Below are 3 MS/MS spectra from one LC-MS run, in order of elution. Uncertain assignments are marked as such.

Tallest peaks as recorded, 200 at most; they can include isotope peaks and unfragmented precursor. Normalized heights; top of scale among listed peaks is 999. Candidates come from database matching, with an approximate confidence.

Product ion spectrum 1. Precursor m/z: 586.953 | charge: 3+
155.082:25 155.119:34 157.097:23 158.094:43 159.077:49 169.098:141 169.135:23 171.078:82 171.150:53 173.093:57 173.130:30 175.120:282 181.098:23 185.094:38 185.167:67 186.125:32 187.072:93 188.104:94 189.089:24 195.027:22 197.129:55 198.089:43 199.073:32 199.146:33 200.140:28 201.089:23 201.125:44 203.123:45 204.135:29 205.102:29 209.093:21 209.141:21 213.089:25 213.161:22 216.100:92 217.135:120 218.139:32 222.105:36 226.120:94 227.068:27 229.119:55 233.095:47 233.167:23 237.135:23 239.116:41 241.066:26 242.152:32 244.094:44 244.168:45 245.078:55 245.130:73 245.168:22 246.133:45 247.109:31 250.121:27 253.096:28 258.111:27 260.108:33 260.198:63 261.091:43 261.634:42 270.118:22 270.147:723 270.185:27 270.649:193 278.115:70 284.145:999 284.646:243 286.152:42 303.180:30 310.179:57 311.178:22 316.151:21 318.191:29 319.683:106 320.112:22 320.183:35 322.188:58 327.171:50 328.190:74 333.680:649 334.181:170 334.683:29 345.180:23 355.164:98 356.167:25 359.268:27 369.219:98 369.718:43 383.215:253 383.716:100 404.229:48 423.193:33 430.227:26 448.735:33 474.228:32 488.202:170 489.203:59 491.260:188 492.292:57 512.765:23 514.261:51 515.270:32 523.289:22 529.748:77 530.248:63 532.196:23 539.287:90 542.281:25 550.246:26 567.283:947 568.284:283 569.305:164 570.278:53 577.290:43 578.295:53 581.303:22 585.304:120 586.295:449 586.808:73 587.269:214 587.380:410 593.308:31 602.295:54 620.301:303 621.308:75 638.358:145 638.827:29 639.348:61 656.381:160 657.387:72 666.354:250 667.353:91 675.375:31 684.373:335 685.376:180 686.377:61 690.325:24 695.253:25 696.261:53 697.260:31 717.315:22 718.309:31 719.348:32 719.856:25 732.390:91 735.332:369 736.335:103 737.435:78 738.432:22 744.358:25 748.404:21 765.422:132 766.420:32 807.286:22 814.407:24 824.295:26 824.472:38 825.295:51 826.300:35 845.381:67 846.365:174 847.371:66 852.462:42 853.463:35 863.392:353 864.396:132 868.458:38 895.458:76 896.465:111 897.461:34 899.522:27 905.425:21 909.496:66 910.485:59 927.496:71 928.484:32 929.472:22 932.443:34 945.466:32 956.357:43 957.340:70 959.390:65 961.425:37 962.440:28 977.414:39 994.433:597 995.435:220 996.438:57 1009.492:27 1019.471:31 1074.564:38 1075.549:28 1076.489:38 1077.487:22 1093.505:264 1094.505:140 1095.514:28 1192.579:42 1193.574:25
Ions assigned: 175.120 -> y1 +R | 303.180 -> y2 +Q | 404.229 -> y3 +T | 491.260 -> y4 +S | 620.301 -> y5 +E | 735.332 -> y6 +D | 863.392 -> y7 +Q | 994.433 -> y8 +M | 1093.505 -> y9 +V | 1192.579 -> y10 +V | 430.227 -> b3 +RSW | 567.283 -> b4 +H | 284.145 -> b4++ | 666.354 -> b5 +V | 333.680 -> b5++ | 765.422 -> b6 +V | 383.215 -> b6++ | 896.465 -> b7 +M | 448.735 -> b7++ | 512.765 -> b8++ +Q | 570.278 -> b9++ +D | 158.094 -> y1-NH3 | 286.152 -> y2-NH3 | 602.295 -> y5-H2O | 717.315 -> y6-H2O | 718.309 -> y6-NH3 | 845.381 -> y7-H2O | 846.365 -> y7-NH3 | 423.193 -> y7-H2O++ | 977.414 -> y8-NH3 | 539.287 -> a4 | 638.358 -> a5 | 171.078 -> int. ST-H2O | 171.150 -> int. VV-CO | 189.089 -> int. ST | 199.146 -> int. VV | 209.141 -> int. HV-CO | 216.100 -> int. QD-CO | 227.068 -> int. DE-H2O | 237.135 -> int. HV | 244.094 -> int. QD | 245.078 -> int. DE | 260.108 -> int. MQ | 284.646 -> b4++ isotope | 334.181 -> b5++ isotope | 334.683 -> b5++ 2nd isotope | 383.716 -> b6++ isotope | 568.284 -> b4 isotope | 621.308 -> y5 isotope | 667.353 -> b5 isotope | 736.335 -> y6 isotope | 766.420 -> b6 isotope | 847.371 -> y7-NH3 isotope | 864.396 -> y7 isotope | 897.461 -> b7 isotope | 995.435 -> y8 isotope | 996.438 -> y8 2nd isotope | 1094.505 -> y9 isotope | 1095.514 -> y9 2nd isotope | 1193.574 -> y10 isotope
Match: RSWHVVMQDESTQR, 0.99
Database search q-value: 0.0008
Order not shown by the fragments: R1-W3

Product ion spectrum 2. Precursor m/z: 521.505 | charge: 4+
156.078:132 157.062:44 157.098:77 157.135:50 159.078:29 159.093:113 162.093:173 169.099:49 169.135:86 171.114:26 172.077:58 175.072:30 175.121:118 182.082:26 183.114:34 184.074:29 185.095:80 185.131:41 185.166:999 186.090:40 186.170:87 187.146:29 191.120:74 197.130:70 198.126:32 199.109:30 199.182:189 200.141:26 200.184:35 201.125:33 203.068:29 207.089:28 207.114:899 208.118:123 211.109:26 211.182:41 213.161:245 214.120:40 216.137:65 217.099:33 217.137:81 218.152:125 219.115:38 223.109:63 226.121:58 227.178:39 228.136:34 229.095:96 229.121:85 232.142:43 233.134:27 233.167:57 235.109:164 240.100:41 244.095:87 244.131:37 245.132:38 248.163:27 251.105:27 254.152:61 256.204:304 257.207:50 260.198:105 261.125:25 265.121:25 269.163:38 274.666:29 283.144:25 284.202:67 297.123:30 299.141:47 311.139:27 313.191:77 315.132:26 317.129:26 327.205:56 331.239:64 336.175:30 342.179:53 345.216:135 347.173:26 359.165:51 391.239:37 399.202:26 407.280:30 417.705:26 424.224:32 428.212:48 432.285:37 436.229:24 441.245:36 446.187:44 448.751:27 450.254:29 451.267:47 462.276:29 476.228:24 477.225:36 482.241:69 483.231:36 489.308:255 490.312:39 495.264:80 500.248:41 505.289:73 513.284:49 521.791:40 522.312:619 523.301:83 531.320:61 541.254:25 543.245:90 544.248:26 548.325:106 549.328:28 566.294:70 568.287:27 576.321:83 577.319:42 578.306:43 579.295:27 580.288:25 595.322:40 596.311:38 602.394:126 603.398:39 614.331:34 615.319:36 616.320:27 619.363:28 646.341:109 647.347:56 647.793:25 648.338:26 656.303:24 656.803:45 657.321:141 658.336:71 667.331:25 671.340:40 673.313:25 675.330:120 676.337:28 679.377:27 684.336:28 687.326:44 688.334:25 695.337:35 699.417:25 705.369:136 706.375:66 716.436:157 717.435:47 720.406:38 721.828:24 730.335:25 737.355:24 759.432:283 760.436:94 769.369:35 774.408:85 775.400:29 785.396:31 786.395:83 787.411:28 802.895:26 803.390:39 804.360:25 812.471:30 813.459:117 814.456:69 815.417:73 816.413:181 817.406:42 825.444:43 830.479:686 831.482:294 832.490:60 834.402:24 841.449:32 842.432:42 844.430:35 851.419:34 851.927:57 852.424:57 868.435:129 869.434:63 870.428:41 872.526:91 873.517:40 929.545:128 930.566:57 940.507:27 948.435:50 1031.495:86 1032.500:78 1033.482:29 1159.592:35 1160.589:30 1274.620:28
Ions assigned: 260.198 -> y2 +IK | 391.239 -> y3 +M | 505.289 -> y4 +N | 576.321 -> y5 +A | 705.369 -> y6 +E | 868.435 -> y7 +Y | 1031.495 -> y8 +Y | 1159.592 -> y9 +K | 1274.620 -> y10 +N[Deamidated] | 802.895 -> y13++ +SKD | 851.419 -> y14++ +P | 235.109 -> b2 +FS | 217.099 -> b2-H2O | 207.114 -> a2 | 208.118 -> a2 isotope | 577.319 -> y5 isotope | 706.375 -> y6 isotope | 803.390 -> y13++ isotope | 851.927 -> y14++ isotope | 852.424 -> y14++ 2nd isotope | 869.434 -> y7 isotope | 1032.500 -> y8 isotope | 1160.589 -> y9 isotope
Match: FSFPSKDN[Deamidated]KYYEANMIK, 0.85; or something unlisted, 0.15
Order not shown by the fragments: F1-S2, S5-D7, I16-K17

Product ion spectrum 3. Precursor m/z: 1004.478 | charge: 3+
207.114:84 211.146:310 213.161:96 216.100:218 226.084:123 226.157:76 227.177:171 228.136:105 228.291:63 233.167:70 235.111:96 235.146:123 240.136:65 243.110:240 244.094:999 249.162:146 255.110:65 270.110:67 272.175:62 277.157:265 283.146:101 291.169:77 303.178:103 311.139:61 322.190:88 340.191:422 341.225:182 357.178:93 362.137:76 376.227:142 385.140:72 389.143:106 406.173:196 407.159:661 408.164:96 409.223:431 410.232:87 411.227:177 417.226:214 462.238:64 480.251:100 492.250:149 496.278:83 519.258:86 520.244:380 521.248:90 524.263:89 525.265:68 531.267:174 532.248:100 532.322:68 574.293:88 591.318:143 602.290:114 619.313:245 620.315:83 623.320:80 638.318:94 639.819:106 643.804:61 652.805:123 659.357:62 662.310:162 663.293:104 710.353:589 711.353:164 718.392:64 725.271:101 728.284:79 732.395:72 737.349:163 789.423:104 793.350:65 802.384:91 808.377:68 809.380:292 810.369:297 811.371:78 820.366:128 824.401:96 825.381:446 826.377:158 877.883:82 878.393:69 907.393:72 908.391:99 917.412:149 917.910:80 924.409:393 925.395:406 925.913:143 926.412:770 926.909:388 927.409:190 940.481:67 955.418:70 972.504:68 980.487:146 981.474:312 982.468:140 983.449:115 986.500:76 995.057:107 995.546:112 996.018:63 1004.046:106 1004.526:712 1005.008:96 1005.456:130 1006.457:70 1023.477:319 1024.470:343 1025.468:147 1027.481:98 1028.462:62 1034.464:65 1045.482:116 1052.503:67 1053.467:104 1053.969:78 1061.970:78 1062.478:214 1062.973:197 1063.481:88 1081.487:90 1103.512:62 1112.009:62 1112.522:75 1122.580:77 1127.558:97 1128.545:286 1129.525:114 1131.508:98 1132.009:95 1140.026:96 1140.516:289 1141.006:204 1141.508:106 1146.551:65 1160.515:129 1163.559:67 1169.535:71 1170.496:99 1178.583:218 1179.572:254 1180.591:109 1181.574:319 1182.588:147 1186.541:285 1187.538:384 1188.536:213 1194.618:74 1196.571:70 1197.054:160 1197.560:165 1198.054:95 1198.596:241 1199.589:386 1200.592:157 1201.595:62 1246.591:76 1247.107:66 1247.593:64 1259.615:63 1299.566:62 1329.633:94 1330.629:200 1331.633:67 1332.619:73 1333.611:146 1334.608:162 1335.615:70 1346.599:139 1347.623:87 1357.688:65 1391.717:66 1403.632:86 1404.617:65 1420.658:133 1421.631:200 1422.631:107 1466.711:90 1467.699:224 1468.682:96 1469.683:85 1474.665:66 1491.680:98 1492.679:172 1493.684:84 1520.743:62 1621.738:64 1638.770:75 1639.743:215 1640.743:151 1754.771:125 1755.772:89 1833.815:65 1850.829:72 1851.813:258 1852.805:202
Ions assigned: 303.178 -> y2 +QR | 417.226 -> y3 +N | 531.267 -> y4 +N | 662.310 -> y5 +M | 809.380 -> y6 +F | 924.409 -> y7 +D | 1023.477 -> y8 +V | 1186.541 -> y9 +Y | 1333.611 -> y10 +F | 1420.658 -> y11 +S | 1491.680 -> y12 +A | 227.177 -> b2 +LL | 341.225 -> b3 +N | 1181.574 -> b10 | 639.819 -> b11++ +P | 1391.717 -> b12 +L | 1520.743 -> b13 +E | 907.393 -> y7-NH3 | 1403.632 -> y11-NH3 | 1474.665 -> y12-NH3 | 737.349 -> y12-H2O++ | 1163.559 -> b10-H2O | 1182.588 -> b10 isotope | 1187.538 -> y9 isotope | 1188.536 -> y9 2nd isotope | 1334.608 -> y10 isotope | 1335.615 -> y10 2nd isotope | 1492.679 -> y12 isotope | 1493.684 -> y12 2nd isotope
Match: LLNIKN[Ammonia-loss]DEEEPLEASFYVDFMNNQR, 0.50; or something unlisted, 0.50

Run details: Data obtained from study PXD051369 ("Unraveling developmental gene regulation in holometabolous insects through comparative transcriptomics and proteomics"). The sample material stems from Bombyx mori. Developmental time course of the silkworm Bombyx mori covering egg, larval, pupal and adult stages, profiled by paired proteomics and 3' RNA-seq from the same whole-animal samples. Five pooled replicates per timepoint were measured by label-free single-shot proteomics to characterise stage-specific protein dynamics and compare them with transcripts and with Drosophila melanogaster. Experimental condition: material: whole animal; time: egg, freshly laid (white); stage: egg. Proteins were subjected to digestion with trypsin. Fragmentation by HCD; spectra measured on Orbitrap Exploris 480.